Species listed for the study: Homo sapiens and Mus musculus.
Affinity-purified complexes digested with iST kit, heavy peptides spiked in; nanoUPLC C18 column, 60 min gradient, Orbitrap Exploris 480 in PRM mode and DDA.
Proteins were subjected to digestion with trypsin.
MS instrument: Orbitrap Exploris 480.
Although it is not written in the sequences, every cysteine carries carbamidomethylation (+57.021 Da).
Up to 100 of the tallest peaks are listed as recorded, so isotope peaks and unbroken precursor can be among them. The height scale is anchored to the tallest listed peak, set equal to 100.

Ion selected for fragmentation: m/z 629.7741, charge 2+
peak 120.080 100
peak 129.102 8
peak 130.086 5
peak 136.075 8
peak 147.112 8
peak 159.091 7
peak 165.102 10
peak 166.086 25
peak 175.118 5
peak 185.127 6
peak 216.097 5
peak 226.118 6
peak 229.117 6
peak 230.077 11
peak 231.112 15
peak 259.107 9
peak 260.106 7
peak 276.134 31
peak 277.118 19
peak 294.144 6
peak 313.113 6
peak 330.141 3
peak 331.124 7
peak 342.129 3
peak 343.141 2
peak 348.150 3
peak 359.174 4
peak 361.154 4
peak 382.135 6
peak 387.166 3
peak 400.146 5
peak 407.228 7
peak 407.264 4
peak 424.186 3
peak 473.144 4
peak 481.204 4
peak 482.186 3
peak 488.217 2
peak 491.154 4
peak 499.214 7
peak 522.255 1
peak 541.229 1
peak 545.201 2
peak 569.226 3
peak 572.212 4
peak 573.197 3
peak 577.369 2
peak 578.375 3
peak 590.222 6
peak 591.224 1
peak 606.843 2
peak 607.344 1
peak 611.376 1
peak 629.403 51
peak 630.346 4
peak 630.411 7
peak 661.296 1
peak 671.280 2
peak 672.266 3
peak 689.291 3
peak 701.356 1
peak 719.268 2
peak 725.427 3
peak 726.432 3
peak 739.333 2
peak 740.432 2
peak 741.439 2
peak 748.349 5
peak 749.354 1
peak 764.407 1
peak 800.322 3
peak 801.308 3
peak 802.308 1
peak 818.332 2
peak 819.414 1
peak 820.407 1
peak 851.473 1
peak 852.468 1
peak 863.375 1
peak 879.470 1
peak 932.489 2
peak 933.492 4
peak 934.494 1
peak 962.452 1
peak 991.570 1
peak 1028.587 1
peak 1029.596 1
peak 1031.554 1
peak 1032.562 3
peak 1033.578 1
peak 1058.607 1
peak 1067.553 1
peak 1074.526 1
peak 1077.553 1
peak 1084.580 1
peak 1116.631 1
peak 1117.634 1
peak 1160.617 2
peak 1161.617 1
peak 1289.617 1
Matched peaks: y1 166.086; y2 294.144; b2 230.077; b3 331.124; b4 491.154; b5 590.222; b6 689.291; b7 818.332; y2-18 276.134; y2-17 277.118; y3-17 424.186; b3-18 313.113; b4-18 473.144; b5-18 572.212; b5-17 573.197; b6-18 671.280; b6-17 672.266; b7-18 800.322; b7-17 801.308; a6 661.296; internal NT 216.097; internal VE 229.117; internal CV 260.106; internal TCV-18 343.141; internal CVV 359.174; internal TCV 361.154; internal CVVE 488.217; immonium F 120.080; b5 iso1 591.224; b7-17 iso1 802.308
Interpretation: DNTCVVEFQF
Chance of being right: 0.99
Calculated mass: 1257.5336 Da
Mass error: +0.0 ppm
Intensity explained: 52%
Peptide ends: one end was not made by the enzyme
Residues the ladder does not order: D1-N2